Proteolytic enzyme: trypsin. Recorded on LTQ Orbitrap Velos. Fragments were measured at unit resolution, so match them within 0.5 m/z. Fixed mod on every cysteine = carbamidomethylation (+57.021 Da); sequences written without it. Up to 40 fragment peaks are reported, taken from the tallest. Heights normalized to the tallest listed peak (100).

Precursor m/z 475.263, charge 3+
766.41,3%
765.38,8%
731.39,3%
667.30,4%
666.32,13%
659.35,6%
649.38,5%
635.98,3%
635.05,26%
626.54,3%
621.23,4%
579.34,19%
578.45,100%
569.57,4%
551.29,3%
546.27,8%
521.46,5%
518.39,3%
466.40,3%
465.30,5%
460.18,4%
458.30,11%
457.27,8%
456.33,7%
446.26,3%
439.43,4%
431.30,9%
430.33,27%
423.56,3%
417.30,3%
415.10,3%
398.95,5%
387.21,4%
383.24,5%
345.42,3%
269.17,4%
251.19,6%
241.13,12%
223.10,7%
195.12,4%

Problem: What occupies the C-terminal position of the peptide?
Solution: That is lysine (K).

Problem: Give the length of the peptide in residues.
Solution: It has 11 residues.

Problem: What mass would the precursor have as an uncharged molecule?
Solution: 1422.767 Da, from (m/z − 1.00728) × 3.

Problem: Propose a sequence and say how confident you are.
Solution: (ac)-LINYLVDEFKK
Match confidence: fairly confident

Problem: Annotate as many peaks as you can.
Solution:
y4	551.29
y5 +D	666.32
y6 +V	765.38
y8(2+) +YL	521.46
y9(2+) +N	578.45
y10(2+) +I	635.05
b2 +(ac)-LI	269.17
b4 +NY	546.27
b5 +L	659.35
b2-18	251.19
a2	241.13
y5+i	667.30
y6+i	766.41

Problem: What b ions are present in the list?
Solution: b2, b4 and b5.